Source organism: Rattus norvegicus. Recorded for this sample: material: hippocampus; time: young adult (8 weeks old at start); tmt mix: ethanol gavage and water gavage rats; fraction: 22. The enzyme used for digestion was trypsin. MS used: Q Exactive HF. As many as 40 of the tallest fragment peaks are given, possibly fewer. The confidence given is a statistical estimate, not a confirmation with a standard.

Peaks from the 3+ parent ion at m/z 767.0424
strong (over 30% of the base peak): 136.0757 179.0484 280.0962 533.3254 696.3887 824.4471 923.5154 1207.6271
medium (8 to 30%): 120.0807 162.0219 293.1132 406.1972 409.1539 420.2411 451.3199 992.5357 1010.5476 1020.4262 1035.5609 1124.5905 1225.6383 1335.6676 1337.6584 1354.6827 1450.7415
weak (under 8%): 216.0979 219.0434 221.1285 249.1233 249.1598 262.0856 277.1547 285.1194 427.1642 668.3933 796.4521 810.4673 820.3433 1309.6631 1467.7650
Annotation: y1 +C[+57.0215] at 179.0484, y2 +T at 280.0962, y3 +F at 427.1642, b1 +[+304.2071]-D at 420.2411, b2 +L at 533.3254, b3 +Y at 696.3887, b4 +Q at 824.4471, b5 +V at 923.5154, b6 +S at 1010.5476, b7 +N at 1124.5905, b8 +T at 1225.6383, b9 +E at 1354.6827, b10 +L at 1467.7650, y2-H2O at 262.0856, y3-H2O at 409.1539, b6-H2O at 992.5357, b8-H2O at 1207.6271, b9-NH3 at 1337.6584, b10-NH3 at 1450.7415, a3 at 668.3933, a4 at 796.4521, internal NT at 216.0979, internal FT-CO at 221.1285, internal FT at 249.1233, internal LY-CO at 249.1598, internal LY at 277.1547, internal YE at 293.1132, internal ELY at 406.1972, immonium F at 120.0807, immonium Y at 136.0757
Shortlist: {"[+304.2071]-DLYQVSNTELYEIFTC[+57.0215]": "near certain"}
PTMs: a TMTpro tag on the N-terminus and carbamidomethylation on C16
Molecular formula: C97[13C]7H156N20[15N]2O34S
Calculated mass: 2298.1051 Da
Share of listed intensity explained: 89%
Source protein: Dihydropyrimidinase-related protein 3 (Dpysl3, Q62952)
Position in protein: 172-187
Observed mass: 2298.105 Da
Cleavage: one end was not made by the enzyme
Order not shown by the fragments: Y11-I13